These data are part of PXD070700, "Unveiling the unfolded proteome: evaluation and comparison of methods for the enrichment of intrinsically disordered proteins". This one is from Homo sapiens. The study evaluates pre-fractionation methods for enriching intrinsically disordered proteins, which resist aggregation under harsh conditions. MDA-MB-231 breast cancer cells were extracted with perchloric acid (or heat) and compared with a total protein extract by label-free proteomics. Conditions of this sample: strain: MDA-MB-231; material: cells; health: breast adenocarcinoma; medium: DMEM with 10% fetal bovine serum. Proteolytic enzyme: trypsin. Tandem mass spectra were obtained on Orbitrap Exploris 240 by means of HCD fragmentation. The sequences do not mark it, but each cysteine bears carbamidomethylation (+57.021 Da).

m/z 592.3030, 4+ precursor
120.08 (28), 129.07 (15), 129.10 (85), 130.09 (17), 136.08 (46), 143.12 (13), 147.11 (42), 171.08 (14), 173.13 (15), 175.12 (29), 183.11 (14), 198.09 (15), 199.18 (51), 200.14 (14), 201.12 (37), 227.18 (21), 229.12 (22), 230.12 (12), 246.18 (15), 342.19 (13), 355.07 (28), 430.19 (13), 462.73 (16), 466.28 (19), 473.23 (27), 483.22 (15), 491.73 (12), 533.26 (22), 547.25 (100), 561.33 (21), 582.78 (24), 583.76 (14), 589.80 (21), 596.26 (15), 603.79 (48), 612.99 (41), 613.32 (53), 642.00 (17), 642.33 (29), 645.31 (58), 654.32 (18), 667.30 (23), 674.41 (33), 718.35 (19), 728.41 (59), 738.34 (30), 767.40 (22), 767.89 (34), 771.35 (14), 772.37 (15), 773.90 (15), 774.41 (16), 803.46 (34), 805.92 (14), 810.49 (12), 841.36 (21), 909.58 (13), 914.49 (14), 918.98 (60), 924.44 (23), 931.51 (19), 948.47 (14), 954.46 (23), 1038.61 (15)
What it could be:
  RGAGM(ox)PGQHGQITQQELDTVVK	0.80
  RGAGMP(ox)GQHGQITQQELDTVVK	0.20
Localization is not certain.
Protein: Protein ERGIC-53 (LMAN1, P49257); Position in protein: 373-394
Explained peaks, assuming the first: y1-H2O 129.10, y1-NH3 130.09, y1 147.11, y3++ 173.13, y2 246.18, b4 342.19, b10++ 483.22, b11++ 547.25, y5 561.33, b12++ 603.79, b13-H2O++ 645.31, b13++ 654.32, y6 674.41, b14++ 718.35, b8 771.35, y7 803.46, y8-NH3 914.49, y8 931.51